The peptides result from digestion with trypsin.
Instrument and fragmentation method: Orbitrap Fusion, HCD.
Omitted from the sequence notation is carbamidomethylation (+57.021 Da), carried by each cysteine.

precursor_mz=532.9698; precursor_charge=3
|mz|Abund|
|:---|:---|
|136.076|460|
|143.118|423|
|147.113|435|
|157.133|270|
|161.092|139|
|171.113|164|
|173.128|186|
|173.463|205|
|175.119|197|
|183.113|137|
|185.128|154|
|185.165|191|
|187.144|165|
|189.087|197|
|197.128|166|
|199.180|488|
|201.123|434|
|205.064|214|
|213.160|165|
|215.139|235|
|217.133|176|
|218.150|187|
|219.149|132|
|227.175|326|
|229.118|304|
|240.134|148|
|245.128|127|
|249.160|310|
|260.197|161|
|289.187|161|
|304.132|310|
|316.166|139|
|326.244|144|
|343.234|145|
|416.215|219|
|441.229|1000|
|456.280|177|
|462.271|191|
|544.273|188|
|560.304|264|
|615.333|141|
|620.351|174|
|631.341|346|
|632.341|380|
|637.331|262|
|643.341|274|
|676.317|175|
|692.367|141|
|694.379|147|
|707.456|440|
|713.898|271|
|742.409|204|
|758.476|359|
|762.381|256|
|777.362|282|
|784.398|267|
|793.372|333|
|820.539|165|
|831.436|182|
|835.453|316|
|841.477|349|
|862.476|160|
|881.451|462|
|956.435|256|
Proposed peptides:
1. AVIRPVALTEEEAAK (prob. 0.99)
Modifications: none | Calculated mass: 1595.8883 Da | Backbone bonds with an ion: 7 of 14 | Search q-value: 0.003 | Measured neutral mass: 1595.888 Da | Termini: one end was not made by the enzyme | Residues whose order the peaks leave open: A1-V2, I3-A7
Ion assignments: 147.113 y1, 218.150 y2, 289.187 y3, 676.317 y6, 777.362 y7, 713.898 y13^2, 171.113 b2, 707.456 b7, 820.539 b8, 201.123 y2-NH3, 143.118 a2